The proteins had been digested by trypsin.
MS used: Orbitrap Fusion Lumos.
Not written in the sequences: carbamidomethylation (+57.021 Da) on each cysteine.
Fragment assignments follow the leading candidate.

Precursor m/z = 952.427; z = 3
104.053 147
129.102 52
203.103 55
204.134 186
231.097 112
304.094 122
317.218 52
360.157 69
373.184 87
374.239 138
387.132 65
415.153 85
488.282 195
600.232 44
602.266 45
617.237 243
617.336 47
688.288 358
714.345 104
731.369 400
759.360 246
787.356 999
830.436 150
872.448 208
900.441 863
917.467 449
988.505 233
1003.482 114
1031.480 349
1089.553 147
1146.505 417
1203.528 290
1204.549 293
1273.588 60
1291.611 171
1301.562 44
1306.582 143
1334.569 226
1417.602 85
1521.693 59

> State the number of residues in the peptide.
Peptide length = 27 residues.

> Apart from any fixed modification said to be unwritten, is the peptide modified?
No, none to report.

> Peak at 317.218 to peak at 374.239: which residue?
Taking the difference yields 57.021, in agreement with glycine (G), residue mass 57.021.

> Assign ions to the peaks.
immonium M 104.053; y1-H2O+ 129.102; TE-CO internal 203.103; y2+ 204.134; TE internal 231.097; MDG internal 304.094; y3+ 317.218; LMD internal 360.157; b3+ 373.184; y4+ 374.239; y5+ 488.282; b11++ 602.266; b6+ 688.288; y7-NH3+ 714.345; y7+ 731.369; a7+ 759.360; b7+ 787.356; y8+ 830.436; a8+ 872.448; b8+ 900.441; y9+ 917.467; y10+ 988.505; a9+ 1003.482; b9+ 1031.480; y11+ 1089.553; b10+ 1146.505; b11+ 1203.528; y13+ 1291.611; a12+ 1306.582; b12+ 1334.569; b13-H2O+ 1417.602; y15+ 1521.693

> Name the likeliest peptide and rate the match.
RTDEDAVLMDGMTESDTASVNENGLGK (99%)

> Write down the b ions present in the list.
b3, b6, b7, b8, b9, b10, b11 and b12.

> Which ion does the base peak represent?
m/z 787.356 is b7+: the first 7 residues (RTDEDAV), charge 1+.

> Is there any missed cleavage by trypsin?
Missed sites: 1, after R1.

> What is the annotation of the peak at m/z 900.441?
It is b8+ at m/z 900.441: the first 8 residues (RTDEDAVL), charge 1+.